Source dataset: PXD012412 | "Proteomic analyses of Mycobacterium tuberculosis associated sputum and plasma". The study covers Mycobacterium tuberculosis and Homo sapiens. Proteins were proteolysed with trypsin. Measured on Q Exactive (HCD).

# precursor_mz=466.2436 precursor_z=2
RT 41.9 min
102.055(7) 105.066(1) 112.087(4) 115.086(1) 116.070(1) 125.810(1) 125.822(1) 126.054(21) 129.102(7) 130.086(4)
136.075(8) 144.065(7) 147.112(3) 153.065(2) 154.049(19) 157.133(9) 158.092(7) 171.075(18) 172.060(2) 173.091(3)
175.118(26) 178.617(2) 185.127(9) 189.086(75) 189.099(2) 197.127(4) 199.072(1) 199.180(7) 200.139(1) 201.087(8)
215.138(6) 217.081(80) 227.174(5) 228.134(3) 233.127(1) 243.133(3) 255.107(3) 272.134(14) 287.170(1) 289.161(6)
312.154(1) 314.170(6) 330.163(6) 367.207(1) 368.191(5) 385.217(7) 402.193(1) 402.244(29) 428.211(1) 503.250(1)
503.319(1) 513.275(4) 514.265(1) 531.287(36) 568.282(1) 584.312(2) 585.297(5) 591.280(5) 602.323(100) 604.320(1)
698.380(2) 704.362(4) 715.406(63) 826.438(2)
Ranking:
1. SEIAELNR: high
Formula: C38H66N12O15
Error: -4.7 ppm
Intensity explained: 78%
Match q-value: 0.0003
Taxon: Homo sapiens
Residues whose order the peaks leave open: S1-E2
Assigned peaks:
y5 602.323
b2 217.081
a2 189.086
y6 715.406
y4 531.287
y3 402.244
y1 175.118
y2-NH3 272.134
internal IA-CO 157.133
internal IA 185.127
internal AE 201.087
imm. E 102.055
y1-NH3 158.092
y3-NH3 385.217
y2 289.161
internal EIA 314.170
internal EI-CO 215.138
b3 330.163
y5-NH3 585.297
y4-H2O 513.275
imm. R-NH3 112.087
internal AE-CO 173.091
internal EI 243.133
internal LN 228.134
y6-NH3 698.380
y5-H2O 584.312
y7-H2O 826.438
b2-H2O 199.072
internal AELN 428.211
internal LN-CO 200.139
b3-H2O 312.154